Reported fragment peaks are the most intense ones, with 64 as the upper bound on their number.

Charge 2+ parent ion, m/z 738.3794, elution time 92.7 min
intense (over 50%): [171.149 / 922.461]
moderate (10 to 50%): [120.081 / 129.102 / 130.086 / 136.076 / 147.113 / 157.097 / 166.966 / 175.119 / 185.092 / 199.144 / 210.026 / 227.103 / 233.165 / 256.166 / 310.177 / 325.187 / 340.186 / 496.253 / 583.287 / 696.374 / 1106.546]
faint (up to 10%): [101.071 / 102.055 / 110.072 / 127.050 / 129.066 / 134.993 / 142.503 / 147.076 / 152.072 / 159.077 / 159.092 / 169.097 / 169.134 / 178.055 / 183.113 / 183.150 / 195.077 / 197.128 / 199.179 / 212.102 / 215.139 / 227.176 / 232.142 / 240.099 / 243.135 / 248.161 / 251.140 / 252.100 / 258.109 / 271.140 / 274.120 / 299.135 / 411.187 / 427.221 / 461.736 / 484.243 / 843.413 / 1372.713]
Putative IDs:
1. VVGNPSPEISWYK - 99%
Modifications: none
Molecular formula: C69H102N16O20
Monoisotopic mass: 1474.7456 Da
Precursor error: -0.9 ppm
Source protein: Putative serine/threonine protein kinase (A0A4D5RZT7)
Taxon: Ixodes scapularis
Neutral mass: 1474.744 Da
Peak labels:
- Imm-E, 102.06
- y1-H2O, 129.10
- y1-NH3, 130.09
- Imm-Y, 136.08
- y1, 147.11
- int. VG, 157.10
- Imm-W, 159.09
- a2, 171.15
- int. PS, 185.09
- b2, 199.14
- int. NP, 212.10
- int. EI-CO, 215.14
- int. PE, 227.10
- int. EI, 243.14
- b3, 256.17
- int. VGN, 271.14
- int. SW, 274.12
- int. NPS, 299.14
- y2, 310.18
- int. PEI, 340.19
- int. PSPE, 411.19
- int. SPEI, 427.22
- y7^2, 461.74
- y3, 496.25
- y4, 583.29
- y5, 696.37
- y7, 922.46
- y9, 1106.55

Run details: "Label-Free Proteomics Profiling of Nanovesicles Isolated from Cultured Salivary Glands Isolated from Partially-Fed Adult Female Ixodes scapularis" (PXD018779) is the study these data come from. Derived from Ixodes scapularis. The sample: material: salivary gland extracellular vesicles; time: partially fed adult female, 24 hours ex vivo culture; medium: L15C300 vesicle-free medium; extract: sucrose gradient vesicle fraction. Proteins were cut into peptides with trypsin. Spectra were acquired on Q Exactive HF.